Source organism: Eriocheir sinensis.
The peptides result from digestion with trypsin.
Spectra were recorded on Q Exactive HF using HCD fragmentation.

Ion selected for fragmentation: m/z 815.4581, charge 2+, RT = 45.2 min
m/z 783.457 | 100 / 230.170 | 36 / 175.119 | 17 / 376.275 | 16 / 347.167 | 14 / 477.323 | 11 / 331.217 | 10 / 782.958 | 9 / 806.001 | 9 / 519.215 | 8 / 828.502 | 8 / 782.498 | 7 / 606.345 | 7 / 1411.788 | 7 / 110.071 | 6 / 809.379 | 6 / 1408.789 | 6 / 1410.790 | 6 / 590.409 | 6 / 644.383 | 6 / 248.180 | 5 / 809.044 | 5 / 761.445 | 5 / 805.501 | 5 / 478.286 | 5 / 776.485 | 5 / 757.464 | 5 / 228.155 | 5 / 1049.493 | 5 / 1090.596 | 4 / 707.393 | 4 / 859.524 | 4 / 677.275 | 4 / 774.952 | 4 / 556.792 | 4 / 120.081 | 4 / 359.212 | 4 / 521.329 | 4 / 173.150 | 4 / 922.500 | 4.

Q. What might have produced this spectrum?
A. [TMT6plex]-TFQTM[Oxidation]WITK[TMT6plex]
Match confidence: 0.99
Also possible: -

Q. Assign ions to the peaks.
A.
F immonium: 120.081
intact tag: 230.170
b1: 331.217
y1: 376.275
y2: 477.323
b2: 478.286
y3: 590.409
b3: 606.345
b4: 707.393
y4: 776.485
prec-CH4SO++: 783.457
y5-CH4SO: 859.524

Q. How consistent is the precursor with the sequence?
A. Compared with the calculated m/z (815.4574), the error amounts to +0.9 ppm.